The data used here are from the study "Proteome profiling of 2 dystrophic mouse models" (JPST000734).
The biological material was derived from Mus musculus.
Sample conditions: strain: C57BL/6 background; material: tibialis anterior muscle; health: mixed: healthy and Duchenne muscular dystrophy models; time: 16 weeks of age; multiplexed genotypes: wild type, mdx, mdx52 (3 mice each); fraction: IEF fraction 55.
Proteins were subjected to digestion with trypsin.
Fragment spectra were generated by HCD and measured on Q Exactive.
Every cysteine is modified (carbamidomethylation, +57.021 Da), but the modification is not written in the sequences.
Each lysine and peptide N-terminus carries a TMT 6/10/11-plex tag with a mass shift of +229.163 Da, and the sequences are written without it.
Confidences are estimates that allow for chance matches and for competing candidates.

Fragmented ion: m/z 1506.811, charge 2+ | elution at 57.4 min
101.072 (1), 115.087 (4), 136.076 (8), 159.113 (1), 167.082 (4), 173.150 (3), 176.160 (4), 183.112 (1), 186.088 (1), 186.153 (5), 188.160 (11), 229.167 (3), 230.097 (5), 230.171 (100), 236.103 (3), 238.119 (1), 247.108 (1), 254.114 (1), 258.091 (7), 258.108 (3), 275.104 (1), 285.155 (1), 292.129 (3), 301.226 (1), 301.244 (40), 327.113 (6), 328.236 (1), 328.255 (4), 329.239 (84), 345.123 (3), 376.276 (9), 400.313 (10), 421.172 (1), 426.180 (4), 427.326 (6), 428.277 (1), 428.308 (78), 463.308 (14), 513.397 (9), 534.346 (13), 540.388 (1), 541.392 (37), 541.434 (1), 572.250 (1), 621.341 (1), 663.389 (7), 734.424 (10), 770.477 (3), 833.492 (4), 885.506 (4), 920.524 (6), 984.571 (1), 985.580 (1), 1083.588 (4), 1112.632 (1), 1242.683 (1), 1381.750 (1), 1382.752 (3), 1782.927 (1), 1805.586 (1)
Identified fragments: 101.072 = imm. Q; 136.076 = imm. Y; 186.088 = GQ internal; 230.097 = PC-CO internal; 230.171 = tag ion; 258.091 = PC internal; 258.108 = QE internal; 285.155 = QVG internal; 292.129 = YQ internal; 301.244 = a1; 327.113 = PCS-H2O internal; 329.239 = b1; 345.123 = PCS internal; 376.276 = y1; 400.313 = a2; 421.172 = QEY internal; 428.308 = b2; 463.308 = y2; 513.397 = a3; 534.346 = y3; 541.392 = b3; 572.250 = PCSVQ internal; 663.389 = y4; 734.424 = y5; 833.492 = y6; 885.506 = b6; 920.524 = y7; 984.571 = b7; 985.580 = b7 M+1; 1083.588 = y8; 1112.632 = b8; 1381.750 = y11
Candidate peptides:
  VVLPCSVQEYQVGQLYSVAEASK	0.99
Explained intensity: 86% | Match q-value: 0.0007 | Protein: Phosphatidylinositol transfer protein beta isoform (Pitpnb, P53811) | Residues: 9-31 | Taxon: Mus musculus | Order not fixed by the main ion series: P4-S6, E9-V12, G13-L15